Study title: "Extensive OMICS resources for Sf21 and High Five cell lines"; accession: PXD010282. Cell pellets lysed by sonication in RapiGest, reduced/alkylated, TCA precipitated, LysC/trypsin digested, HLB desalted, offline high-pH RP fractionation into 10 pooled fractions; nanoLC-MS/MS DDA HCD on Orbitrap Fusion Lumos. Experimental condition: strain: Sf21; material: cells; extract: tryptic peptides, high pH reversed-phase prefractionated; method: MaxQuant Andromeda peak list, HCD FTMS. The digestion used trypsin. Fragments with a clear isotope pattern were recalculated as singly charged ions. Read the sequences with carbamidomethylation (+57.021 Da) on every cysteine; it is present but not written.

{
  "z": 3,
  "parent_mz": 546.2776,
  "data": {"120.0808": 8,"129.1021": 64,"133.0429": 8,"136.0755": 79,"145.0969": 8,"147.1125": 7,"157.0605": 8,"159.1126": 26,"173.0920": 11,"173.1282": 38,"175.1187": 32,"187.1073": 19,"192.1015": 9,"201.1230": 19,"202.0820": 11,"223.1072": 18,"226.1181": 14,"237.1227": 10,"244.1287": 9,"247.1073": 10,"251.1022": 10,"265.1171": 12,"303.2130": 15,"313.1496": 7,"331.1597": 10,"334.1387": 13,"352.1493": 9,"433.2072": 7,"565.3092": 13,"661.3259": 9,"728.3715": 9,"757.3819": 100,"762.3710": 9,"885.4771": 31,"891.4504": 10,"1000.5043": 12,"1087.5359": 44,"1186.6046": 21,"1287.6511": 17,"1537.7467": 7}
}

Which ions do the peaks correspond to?
175.1187 y1, 757.3819 y7, 885.4771 y8, 1000.5043 y9, 1087.5359 y10, 1186.6046 y11, 1287.6511 y12, 1537.7467 y14, 187.1073 b2, 433.2072 b4-18, 159.1126 a2, 173.1282 internal TV-28, 201.1230 internal TV, 223.1072 internal SY-28, 237.1227 internal YT-28, 244.1287 internal DK, 247.1073 internal YT-18, 251.1022 internal SY, 265.1171 internal YT, 313.1496 internal SDK-18, 331.1597 internal SDK, 334.1387 internal SYT-18, 352.1493 internal SYT, 136.0755 immonium Y

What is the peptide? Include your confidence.
VSYTVSDKPDAVAER
Chance of being right: 99%

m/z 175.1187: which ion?
It is y1 at m/z 175.1187: the last residue (R), charge 1+.

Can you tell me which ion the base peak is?
The annotation at m/z 757.3819 is y7, which stands for the last 7 residues (PDAVAER), charge 1+.

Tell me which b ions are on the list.
b2.

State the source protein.
SFRICE_019969 (SFRICE_019969, A0A2H1VFI4, Spodoptera frugiperda), residues 144 to 158.